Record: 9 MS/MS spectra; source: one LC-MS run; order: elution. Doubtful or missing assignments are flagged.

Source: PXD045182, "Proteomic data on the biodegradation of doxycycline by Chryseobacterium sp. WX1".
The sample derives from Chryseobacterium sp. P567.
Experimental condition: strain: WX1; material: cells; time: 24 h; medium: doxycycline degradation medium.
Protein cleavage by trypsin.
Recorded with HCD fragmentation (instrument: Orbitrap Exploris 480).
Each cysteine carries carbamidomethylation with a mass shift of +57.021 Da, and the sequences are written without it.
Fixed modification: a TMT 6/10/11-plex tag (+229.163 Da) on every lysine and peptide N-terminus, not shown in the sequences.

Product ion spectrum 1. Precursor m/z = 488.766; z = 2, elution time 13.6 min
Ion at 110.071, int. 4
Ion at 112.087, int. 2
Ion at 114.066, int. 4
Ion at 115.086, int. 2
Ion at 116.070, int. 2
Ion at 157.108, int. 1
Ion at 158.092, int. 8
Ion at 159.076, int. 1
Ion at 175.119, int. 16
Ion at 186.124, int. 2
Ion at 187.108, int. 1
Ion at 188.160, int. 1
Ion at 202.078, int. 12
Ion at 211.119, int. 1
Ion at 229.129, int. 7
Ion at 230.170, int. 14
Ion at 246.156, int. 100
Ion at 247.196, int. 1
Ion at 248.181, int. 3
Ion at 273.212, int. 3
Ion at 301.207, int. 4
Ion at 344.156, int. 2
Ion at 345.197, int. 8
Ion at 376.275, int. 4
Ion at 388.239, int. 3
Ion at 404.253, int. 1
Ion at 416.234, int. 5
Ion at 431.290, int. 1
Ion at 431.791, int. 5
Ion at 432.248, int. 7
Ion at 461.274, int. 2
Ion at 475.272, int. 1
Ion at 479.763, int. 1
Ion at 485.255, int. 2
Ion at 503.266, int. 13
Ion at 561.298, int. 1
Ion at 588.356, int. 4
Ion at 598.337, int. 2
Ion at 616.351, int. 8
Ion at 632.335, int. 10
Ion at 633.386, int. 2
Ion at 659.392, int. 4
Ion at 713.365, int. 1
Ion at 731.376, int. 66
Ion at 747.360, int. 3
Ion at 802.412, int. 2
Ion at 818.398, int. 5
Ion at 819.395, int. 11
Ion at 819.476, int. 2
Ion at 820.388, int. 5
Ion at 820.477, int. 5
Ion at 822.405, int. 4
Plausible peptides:
1. DASLDAR (0.85)
Elemental formula: C37[13C]4H70N11[15N]O15; Stretches of unproven order: none
Assignments:
* 246.156 = y2
* 731.376 = b5
* 175.119 = y1
* 230.170 = tag ion
* 503.266 = b3
* 632.335 = y6
* 345.197 = b1
* 616.351 = b4
* 158.092 = y1-NH3
* 229.129 = y2-NH3
* 416.234 = b2
* 588.356 = a4
* 388.239 = a2
* 112.087 = R-NH3 immonium
* 485.255 = b3-H2O
* 802.412 = b6
* 344.156 = y3-NH3
* 598.337 = b4-H2O
* 475.272 = a3
* 479.763 = p-H2O(2+)
* 713.365 = b5-H2O
* 157.108 = y1-H2O
* 159.076 = internal-AS
* 561.298 = y5

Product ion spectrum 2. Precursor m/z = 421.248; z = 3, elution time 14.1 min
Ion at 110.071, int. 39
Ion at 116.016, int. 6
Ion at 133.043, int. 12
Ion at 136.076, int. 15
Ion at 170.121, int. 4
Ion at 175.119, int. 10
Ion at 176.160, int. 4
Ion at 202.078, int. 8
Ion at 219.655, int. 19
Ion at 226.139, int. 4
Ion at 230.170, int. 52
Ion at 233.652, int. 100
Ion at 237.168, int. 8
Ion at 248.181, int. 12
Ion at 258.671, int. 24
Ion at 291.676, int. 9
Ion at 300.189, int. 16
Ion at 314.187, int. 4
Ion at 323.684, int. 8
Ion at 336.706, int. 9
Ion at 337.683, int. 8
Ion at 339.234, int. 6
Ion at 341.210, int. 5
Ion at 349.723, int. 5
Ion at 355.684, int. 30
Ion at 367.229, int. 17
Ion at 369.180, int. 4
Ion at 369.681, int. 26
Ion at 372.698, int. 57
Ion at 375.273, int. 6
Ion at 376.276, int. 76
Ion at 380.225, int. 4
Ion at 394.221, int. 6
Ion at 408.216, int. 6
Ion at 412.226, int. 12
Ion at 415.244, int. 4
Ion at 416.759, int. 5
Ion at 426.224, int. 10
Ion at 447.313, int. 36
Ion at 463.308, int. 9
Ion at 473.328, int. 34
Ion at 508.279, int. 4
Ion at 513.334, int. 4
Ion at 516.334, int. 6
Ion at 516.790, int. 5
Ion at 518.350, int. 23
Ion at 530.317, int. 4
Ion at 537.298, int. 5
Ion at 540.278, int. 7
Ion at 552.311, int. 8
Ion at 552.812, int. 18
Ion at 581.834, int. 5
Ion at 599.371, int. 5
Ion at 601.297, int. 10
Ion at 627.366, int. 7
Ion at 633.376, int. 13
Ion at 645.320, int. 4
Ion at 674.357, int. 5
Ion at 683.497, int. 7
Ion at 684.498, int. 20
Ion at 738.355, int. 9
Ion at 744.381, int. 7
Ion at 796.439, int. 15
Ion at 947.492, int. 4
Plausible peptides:
1. RNEDAAK (0.55)
Assignments:
* 376.276 = y1
* 372.698 = b4(2+)
* 230.170 = tag ion
* 447.313 = y2
* 518.350 = y3
* 633.376 = y4
* 744.381 = b4
* 408.216 = b5(2+)
* 415.244 = p-H2O(3+)

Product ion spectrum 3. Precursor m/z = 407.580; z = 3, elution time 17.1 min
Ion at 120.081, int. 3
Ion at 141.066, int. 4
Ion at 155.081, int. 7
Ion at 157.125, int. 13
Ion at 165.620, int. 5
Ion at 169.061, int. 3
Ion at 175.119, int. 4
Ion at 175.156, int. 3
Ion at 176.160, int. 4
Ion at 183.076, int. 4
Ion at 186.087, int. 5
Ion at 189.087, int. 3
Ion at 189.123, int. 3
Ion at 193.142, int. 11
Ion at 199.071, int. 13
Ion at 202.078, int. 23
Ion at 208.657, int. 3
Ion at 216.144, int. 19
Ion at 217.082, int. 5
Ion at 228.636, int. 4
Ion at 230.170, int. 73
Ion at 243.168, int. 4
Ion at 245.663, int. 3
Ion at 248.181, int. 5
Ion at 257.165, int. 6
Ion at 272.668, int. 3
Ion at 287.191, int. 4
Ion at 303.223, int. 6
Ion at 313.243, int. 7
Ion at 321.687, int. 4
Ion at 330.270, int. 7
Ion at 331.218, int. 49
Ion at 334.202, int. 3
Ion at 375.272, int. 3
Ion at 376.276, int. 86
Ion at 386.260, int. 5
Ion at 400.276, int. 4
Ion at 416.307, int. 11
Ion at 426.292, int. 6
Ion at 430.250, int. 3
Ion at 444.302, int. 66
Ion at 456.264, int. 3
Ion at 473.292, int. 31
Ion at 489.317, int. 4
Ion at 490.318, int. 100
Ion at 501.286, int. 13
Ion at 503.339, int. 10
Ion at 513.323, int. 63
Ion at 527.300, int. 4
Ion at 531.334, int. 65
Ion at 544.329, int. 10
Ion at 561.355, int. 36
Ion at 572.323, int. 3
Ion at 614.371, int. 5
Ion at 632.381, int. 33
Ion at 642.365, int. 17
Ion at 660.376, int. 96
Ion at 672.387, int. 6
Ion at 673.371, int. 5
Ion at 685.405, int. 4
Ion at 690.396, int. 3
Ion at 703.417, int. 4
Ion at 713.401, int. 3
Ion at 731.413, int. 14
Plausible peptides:
1. TLSEANK (0.45)
2. TISEANK (0.45)
These differ only by I and L, which have the same mass.
Assignments under the best match:
* 490.318 = y2
* 660.376 = b4
* 376.276 = y1
* 230.170 = tag ion
* 444.302 = b2
* 531.334 = b3
* 513.323 = b3-H2O
* 331.218 = b1
* 561.355 = y3
* 632.381 = a4
* 473.292 = y2-NH3
* 642.365 = b4-H2O
* 731.413 = b5
* 199.071 = internal-SE-H2O
* 416.307 = a2
* 544.329 = y3-NH3
* 503.339 = a3
* 303.223 = a1
* 672.387 = y4-H2O
* 426.292 = b2-H2O
* 673.371 = y4-NH3
* 186.087 = internal-AN
* 217.082 = internal-SE
* 703.417 = a5
* 272.668 = y3-NH3(2+)
* 690.396 = y4
* 245.663 = y2(2+)
* 713.401 = b5-H2O
* 189.087 = internal-SE-CO

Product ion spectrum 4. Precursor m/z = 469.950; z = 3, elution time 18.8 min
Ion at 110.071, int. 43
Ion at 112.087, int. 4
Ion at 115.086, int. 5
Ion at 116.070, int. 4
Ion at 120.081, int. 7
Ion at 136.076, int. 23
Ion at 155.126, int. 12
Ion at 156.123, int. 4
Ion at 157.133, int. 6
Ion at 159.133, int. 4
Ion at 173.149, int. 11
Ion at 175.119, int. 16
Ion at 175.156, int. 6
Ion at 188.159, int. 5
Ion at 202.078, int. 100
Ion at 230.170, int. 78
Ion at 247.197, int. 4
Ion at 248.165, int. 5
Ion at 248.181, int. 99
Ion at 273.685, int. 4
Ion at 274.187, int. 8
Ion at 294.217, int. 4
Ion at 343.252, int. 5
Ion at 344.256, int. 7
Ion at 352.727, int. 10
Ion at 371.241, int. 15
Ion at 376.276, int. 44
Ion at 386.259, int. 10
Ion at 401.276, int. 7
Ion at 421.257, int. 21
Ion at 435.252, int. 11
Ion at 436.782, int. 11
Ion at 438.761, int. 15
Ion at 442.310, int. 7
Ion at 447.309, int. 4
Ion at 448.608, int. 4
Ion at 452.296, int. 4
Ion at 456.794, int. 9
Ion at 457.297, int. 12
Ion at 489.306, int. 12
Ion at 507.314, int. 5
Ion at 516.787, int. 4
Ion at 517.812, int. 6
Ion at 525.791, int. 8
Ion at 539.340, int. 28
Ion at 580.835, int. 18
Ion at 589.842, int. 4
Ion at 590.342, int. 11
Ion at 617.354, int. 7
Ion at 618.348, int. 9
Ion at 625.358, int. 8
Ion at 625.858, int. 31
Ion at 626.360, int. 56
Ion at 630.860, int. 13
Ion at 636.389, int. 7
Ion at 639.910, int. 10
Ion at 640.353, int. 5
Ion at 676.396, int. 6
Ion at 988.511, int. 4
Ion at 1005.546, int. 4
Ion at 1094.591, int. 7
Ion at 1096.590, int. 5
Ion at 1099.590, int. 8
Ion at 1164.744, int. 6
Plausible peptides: unknown

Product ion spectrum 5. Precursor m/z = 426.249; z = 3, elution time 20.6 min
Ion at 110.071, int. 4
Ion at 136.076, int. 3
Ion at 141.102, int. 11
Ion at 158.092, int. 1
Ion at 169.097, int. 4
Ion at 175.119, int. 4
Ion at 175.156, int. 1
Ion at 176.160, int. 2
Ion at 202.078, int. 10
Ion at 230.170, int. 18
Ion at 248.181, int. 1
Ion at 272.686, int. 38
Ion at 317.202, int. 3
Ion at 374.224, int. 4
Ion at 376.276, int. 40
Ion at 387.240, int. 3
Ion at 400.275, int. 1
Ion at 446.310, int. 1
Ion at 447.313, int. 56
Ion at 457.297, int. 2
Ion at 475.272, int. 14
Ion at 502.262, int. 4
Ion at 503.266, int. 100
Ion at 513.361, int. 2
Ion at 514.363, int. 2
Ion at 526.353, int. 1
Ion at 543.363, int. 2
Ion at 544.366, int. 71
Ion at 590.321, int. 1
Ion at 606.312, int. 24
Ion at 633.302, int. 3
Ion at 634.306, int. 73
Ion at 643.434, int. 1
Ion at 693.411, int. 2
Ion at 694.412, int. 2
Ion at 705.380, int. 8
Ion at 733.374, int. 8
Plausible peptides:
1. SGEMVPAK (0.98)
Elemental formula: C50[13C]8H99N11[15N]2O16S; Stretches of unproven order: none
Assignments:
* 503.266 = b3
* 634.306 = b4
* 544.366 = y3
* 447.313 = y2
* 376.276 = y1
* 272.686 = y3(2+)
* 606.312 = a4
* 230.170 = tag ion
* 475.272 = a3
* 141.102 = internal-PA-CO
* 733.374 = b5
* 705.380 = a5
* 374.224 = b2
* 169.097 = internal-PA
* 317.202 = b1
* 526.353 = y3-H2O
* 643.434 = y4

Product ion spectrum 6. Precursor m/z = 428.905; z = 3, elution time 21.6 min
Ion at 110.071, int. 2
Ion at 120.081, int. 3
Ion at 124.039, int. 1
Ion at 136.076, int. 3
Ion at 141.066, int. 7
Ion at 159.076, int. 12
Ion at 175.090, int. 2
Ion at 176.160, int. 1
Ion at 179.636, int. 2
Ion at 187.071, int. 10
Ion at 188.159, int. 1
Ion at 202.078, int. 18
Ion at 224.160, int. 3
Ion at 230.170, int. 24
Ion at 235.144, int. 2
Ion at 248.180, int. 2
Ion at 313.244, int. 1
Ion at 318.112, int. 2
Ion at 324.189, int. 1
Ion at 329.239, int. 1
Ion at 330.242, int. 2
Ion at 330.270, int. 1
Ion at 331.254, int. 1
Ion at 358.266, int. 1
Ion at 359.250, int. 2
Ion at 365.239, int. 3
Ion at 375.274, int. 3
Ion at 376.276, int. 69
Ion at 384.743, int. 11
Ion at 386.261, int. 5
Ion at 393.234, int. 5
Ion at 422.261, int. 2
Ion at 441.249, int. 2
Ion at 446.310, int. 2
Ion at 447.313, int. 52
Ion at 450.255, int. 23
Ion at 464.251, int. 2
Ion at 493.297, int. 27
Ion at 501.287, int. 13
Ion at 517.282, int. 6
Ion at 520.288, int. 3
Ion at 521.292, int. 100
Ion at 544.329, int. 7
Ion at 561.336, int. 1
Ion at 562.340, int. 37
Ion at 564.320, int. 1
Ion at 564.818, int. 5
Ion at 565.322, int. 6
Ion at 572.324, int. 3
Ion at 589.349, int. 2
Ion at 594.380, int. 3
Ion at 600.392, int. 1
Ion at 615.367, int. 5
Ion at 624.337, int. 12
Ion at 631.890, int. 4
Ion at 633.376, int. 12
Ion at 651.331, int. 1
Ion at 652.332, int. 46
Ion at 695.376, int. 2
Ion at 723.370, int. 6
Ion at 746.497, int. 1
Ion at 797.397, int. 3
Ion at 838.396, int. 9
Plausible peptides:
1. YGAMADAK (0.95)
Elemental formula: C51[13C]8H95N11[15N]2O16S; Stretches of unproven order: none
Assignments:
* 521.292 = b3
* 376.276 = y1
* 447.313 = y2
* 652.332 = b4
* 562.340 = y3
* 493.297 = a3
* 230.170 = tag ion
* 450.255 = b2
* 633.376 = y4
* 624.337 = a4
* 159.076 = internal-AD-CO
* 187.071 = internal-AD
* 838.396 = b6
* 544.329 = y3-H2O
* 723.370 = b5
* 615.367 = y4-H2O
* 393.234 = b1
* 136.076 = Y immonium
* 224.160 = y2(2+)
* 365.239 = a1
* 359.250 = y1-NH3
* 422.261 = a2
* 695.376 = a5
* 318.112 = internal-MAD
* 358.266 = y1-H2O

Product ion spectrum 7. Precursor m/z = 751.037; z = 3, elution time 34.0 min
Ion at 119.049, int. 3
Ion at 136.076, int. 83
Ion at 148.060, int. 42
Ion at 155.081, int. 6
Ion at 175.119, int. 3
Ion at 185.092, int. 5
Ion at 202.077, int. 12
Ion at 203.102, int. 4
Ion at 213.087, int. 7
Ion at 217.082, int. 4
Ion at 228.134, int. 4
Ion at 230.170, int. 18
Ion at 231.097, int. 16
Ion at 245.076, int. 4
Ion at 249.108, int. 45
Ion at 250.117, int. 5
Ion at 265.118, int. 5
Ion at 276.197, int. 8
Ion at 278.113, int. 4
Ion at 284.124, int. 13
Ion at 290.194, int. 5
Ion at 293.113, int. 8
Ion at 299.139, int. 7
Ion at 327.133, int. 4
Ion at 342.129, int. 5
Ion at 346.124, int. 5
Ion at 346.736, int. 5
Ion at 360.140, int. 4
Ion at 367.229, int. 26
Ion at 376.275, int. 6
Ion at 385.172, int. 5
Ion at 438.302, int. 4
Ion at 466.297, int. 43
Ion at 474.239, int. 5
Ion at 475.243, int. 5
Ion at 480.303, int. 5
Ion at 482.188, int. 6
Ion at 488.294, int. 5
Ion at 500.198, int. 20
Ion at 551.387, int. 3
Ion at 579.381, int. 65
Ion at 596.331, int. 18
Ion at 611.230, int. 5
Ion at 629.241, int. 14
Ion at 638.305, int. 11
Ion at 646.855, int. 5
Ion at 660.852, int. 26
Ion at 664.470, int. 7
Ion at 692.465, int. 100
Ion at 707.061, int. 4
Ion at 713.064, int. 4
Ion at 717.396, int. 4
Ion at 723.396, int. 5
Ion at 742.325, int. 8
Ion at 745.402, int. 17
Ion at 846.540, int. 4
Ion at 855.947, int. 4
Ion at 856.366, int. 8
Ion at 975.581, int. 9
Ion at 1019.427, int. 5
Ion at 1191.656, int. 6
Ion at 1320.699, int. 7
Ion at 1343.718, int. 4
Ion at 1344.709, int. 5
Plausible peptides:
1. HVVLPGETEELNYYETE (0.80)
2. HVLVPGETEELNYYETE (0.15)
The order of two neighbouring residues is in doubt.
Assignments under the best match:
* 136.076 = Y immonium
* 249.108 = y2
* 466.297 = b2
* 148.060 = y1
* 367.229 = b1
* 660.852 = b10(2+)
* 596.331 = b9(2+)
* 230.170 = tag ion
* 231.097 = y2-H2O
* 284.124 = internal-PGE
* 293.113 = internal-YE
* 299.139 = internal-YY-CO
* 1320.699 = b10
* 155.081 = internal-PG
* 1191.656 = b9
* 265.118 = internal-YE-CO
* 250.117 = internal-NY-CO
* 385.172 = internal-PGET
* 438.302 = a2
* 228.134 = internal-LN
* 855.947 = b13(2+)
* 278.113 = internal-NY
* 360.140 = y3-H2O
* 327.133 = internal-YY
* 717.396 = b11(2+)

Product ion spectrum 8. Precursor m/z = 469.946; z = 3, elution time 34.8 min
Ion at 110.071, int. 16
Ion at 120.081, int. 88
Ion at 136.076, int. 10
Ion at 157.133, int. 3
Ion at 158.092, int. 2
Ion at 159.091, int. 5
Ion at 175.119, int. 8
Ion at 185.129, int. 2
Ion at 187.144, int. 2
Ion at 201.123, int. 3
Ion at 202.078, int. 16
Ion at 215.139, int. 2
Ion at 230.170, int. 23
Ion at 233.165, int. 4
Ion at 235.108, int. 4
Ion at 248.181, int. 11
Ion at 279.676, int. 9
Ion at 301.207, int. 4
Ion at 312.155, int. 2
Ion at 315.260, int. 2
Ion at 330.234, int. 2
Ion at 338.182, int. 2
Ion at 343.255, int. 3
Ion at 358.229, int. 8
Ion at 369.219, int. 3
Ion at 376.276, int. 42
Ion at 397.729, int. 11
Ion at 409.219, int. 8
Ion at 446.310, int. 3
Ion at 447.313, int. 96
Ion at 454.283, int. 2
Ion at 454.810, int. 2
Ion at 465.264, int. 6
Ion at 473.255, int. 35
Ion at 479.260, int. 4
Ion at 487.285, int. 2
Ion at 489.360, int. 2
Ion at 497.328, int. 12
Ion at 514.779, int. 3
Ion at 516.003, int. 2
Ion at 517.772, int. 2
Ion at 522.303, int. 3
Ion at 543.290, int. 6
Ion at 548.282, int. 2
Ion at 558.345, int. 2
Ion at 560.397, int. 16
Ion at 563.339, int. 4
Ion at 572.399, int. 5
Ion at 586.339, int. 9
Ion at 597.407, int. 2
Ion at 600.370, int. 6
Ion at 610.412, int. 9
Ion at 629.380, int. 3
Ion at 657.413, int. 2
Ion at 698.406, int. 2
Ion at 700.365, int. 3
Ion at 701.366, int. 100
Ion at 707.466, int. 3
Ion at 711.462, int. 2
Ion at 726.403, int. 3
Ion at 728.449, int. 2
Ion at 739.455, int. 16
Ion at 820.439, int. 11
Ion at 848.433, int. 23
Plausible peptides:
1. QDIDFLAK (0.95)
Elemental formula: C59[13C]8H108N12[15N]2O18; Stretches of unproven order: none
Assignments:
* 701.366 = b4
* 447.313 = y2
* 120.081 = F immonium
* 376.276 = y1
* 473.255 = b2
* 848.433 = b5
* 230.170 = tag ion
* 560.397 = y3
* 820.439 = a5
* 586.339 = b3
* 358.229 = b1
* 707.466 = y4
* 157.133 = internal-LA-CO
* 330.234 = a1
* 558.345 = a3
* 185.129 = internal-LA

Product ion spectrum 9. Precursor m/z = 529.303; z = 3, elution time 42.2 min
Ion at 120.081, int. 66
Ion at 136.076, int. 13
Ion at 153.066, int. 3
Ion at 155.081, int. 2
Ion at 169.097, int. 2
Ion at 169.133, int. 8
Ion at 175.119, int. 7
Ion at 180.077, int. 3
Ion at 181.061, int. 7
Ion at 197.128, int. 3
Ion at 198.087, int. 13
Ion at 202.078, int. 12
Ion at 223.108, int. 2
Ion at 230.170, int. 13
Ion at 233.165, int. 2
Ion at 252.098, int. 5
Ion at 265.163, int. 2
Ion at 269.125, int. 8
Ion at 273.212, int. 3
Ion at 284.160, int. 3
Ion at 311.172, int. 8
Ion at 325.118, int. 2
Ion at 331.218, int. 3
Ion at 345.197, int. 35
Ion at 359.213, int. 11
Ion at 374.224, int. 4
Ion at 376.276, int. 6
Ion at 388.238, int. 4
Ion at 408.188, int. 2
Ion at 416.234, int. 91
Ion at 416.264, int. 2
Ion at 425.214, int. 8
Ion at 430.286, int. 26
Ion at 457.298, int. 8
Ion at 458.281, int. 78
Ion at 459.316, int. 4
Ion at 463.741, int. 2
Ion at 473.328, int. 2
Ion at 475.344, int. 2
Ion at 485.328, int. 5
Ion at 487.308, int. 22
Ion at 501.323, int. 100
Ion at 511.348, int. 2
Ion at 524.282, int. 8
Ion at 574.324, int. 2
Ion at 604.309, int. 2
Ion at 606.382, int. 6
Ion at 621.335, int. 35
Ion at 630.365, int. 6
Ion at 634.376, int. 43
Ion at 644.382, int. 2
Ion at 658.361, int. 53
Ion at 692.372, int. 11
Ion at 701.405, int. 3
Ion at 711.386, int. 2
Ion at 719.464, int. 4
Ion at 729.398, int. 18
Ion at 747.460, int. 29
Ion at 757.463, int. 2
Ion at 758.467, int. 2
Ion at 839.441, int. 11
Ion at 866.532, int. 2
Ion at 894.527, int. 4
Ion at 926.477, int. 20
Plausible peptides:
1. SGLFLFAPVSYR (0.99)
Elemental formula: C74[13C]4H117N16[15N]O18; Protein match: GNAT family N-acetyltransferase (EU348_10545, A0A411DMJ9); Residues: 67-78; Stretches of unproven order: S1-G2, S10-Y11
Assignments:
* 120.081 = F immonium
* 634.376 = b4
* 621.335 = y5
* 747.460 = b5
* 487.308 = b3
* 136.076 = Y immonium
* 230.170 = tag ion
* 839.441 = y7
* 692.372 = y6
* 425.214 = y3
* 311.172 = y5(2+)
* 524.282 = y4
* 175.119 = y1
* 606.382 = a4
* 719.464 = a5
* 459.316 = a3
* 374.224 = b2
* 894.527 = b6
* 284.160 = internal-PVS
* 408.188 = y3-NH3
* 604.309 = y5-NH3
* 866.532 = a6